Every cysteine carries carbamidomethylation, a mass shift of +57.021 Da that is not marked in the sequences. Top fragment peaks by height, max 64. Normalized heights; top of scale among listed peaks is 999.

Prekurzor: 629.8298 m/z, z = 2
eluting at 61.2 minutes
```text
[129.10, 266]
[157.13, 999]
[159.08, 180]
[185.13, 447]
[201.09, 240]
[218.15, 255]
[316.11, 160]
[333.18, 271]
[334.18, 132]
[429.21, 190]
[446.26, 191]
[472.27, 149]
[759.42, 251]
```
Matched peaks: 129.10 [y1-H2O] | 157.13 [a2] | 185.13 [b2] | 201.09 [int(AE)] | 218.15 [y2] | 333.18 [y3] | 446.26 [y4] | 759.42 [y7]
ID: ALDAELAEIDAK (probable, 90%)
Formula: C54H91N13O21 | Mass error: -0.2 ppm | Backbone bonds with an ion: 5 of 11 | Source protein: Serine--tRNA ligase (serS, Q97SG0) | Location: 85-96 | Neutral mass: 1257.645 Da

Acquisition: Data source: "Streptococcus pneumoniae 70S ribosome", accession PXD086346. The sample derives from Streptococcus pneumoniae TIGR4. Sample conditions: strain: TIGR4; material: purified 70S ribosome; extract: in-gel trypsin digest, three gel slices. Digest: trypsin. Note that the instrument was Q Exactive HF.